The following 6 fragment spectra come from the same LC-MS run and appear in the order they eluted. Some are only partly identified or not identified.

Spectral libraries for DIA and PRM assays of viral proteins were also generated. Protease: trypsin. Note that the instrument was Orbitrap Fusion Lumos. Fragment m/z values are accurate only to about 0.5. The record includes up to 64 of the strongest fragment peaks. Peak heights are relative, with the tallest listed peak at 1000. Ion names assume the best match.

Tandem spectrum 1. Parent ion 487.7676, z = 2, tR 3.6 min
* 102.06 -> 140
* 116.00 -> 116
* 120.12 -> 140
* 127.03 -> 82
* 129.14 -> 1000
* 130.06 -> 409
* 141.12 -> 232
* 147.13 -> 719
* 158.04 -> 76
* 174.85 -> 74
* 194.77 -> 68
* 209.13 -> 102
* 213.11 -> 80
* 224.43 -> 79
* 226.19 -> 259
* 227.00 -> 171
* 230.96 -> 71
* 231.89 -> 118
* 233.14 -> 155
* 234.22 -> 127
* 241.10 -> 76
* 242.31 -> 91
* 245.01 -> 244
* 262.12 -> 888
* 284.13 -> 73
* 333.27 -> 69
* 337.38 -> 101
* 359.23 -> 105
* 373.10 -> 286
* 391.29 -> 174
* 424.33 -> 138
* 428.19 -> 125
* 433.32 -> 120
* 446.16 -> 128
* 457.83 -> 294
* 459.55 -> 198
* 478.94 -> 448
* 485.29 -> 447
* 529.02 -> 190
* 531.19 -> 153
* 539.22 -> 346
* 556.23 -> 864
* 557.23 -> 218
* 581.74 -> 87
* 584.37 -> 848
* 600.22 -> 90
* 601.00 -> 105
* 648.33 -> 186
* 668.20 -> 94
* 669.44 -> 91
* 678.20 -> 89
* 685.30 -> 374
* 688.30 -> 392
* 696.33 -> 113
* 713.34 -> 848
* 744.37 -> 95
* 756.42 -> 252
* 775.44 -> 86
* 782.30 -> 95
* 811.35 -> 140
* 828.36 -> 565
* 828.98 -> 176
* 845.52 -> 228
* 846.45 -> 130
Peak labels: no ion series assigned
Peptide: unassigned

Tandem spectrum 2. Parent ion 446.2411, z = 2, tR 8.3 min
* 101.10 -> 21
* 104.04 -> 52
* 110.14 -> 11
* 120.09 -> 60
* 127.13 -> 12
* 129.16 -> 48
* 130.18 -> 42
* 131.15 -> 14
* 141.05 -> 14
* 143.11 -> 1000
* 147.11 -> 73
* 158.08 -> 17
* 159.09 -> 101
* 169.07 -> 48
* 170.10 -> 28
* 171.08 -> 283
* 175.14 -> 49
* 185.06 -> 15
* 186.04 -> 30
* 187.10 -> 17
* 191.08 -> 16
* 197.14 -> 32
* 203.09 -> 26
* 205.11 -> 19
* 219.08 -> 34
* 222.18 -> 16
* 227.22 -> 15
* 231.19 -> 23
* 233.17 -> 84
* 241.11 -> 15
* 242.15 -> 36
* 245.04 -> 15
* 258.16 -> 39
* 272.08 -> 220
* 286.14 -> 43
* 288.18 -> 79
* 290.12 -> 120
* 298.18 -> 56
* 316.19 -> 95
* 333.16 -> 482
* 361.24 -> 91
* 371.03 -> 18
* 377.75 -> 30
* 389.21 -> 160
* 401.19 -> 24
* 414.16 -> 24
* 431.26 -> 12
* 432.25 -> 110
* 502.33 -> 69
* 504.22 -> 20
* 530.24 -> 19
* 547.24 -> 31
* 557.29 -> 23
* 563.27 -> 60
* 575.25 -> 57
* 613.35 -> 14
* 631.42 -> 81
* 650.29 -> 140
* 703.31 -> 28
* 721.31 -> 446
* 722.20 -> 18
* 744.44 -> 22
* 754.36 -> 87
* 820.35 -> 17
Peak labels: 104.04 is M immonium, 129.16 is y1-H2O+, 143.11 is a2+, 147.11 is y1+, 159.09 is W immonium, 171.08 is b2+, 242.15 is b3+, 316.19 is y2-NH3+, 333.16 is y2+, 361.24 is y6++, 414.16 is y3-H2O+, 432.25 is y3+, 563.27 is y4+, 650.29 is y5+, 703.31 is y6-H2O+, 721.31 is y6+, 722.20 is y6+ isotope
Peptide: AVASMVWK (very strong, 98%)
Theoretical neutral mass: 890.4684 Da
Mass error: -0.9 ppm

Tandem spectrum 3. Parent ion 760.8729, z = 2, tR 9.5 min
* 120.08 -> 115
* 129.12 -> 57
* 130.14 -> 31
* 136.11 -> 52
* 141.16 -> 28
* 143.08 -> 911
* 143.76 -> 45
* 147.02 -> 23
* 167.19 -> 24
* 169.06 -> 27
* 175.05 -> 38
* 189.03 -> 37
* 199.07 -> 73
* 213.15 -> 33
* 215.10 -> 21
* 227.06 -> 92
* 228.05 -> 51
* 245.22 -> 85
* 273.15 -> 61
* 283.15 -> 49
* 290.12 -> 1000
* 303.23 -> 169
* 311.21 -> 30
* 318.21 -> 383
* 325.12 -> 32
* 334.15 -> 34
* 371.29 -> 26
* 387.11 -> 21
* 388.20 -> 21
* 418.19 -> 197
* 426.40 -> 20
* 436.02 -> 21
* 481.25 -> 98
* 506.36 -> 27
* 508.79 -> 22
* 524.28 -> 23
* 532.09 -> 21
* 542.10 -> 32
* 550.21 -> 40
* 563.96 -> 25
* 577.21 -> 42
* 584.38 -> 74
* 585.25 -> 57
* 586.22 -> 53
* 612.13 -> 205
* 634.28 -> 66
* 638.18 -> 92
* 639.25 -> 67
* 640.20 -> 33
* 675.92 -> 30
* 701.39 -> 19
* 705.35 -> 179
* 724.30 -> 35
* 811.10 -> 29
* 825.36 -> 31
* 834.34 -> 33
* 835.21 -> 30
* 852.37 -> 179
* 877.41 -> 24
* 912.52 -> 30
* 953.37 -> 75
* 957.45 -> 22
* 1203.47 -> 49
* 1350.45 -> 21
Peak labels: no ion series assigned
Peptide: no confident match

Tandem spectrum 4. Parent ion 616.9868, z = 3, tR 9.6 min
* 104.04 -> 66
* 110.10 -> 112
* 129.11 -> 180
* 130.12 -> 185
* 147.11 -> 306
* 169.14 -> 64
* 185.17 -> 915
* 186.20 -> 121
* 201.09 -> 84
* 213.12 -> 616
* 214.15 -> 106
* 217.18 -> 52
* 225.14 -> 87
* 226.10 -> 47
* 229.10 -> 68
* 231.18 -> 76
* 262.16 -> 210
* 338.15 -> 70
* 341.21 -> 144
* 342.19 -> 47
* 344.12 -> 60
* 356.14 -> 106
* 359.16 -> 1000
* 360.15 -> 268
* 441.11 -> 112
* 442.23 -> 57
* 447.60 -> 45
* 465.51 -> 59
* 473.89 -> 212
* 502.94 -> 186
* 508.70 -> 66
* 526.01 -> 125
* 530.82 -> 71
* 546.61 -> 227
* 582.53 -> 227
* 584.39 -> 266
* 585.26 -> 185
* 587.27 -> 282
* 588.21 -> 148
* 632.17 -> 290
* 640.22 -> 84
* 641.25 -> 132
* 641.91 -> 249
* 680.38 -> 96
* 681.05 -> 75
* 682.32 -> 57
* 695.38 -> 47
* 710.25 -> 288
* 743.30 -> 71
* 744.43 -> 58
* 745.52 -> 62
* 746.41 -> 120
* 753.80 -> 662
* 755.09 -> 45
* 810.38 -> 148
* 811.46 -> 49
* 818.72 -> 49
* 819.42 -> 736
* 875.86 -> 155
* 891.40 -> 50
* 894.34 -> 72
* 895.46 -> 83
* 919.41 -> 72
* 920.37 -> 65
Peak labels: no ion series assigned
Peptide: no confident match

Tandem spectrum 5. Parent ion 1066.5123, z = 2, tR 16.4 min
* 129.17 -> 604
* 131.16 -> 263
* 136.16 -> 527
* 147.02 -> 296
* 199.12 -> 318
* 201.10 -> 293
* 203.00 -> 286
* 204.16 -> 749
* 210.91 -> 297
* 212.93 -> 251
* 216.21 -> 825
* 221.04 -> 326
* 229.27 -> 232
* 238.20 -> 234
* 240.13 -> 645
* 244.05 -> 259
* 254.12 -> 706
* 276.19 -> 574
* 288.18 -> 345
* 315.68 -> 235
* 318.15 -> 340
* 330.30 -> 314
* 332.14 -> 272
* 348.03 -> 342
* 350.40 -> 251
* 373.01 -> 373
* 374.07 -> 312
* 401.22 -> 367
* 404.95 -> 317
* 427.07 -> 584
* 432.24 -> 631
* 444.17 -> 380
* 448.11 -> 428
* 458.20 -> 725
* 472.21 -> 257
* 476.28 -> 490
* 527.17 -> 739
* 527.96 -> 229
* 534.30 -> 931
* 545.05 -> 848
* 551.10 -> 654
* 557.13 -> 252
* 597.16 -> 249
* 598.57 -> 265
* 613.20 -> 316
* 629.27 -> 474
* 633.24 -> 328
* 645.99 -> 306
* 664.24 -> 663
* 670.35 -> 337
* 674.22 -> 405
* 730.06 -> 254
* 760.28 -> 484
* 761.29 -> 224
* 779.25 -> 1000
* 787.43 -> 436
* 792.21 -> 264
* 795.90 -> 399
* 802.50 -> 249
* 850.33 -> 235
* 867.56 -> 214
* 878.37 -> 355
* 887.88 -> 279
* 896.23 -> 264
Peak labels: no ion series assigned
Peptide: no confident match

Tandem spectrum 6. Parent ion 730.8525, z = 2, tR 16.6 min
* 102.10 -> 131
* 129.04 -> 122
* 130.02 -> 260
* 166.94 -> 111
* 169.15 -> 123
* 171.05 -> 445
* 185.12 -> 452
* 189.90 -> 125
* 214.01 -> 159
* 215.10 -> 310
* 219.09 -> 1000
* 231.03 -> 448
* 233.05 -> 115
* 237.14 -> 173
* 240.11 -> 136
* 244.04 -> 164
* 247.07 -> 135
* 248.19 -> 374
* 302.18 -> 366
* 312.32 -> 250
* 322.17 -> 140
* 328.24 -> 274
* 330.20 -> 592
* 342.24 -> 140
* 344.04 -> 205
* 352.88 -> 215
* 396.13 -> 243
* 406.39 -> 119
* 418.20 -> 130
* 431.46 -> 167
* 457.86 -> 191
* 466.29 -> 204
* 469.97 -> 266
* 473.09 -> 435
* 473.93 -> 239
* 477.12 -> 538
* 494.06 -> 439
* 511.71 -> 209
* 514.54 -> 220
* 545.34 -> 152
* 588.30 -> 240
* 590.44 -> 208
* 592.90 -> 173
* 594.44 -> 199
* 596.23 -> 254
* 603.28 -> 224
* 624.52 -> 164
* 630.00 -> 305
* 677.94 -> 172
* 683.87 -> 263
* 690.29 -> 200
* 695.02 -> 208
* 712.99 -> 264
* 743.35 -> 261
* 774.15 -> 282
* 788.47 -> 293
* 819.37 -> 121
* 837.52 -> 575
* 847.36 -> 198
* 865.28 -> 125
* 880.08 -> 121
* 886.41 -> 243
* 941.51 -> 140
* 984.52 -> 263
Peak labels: 129.04 is y1-H2O+, 130.02 is y1-NH3+, 219.09 is a2+, 247.07 is b2+, 248.19 is y2+, 330.20 is b3-H2O+, 477.12 is b4+, 596.23 is a5+, 690.29 is y6+, 837.52 is y7+, 984.52 is y8+
Peptide: DMTEFFTDLITK (strong, 90%)
Theoretical neutral mass: 1459.6905 Da
Mass error: -0.0 ppm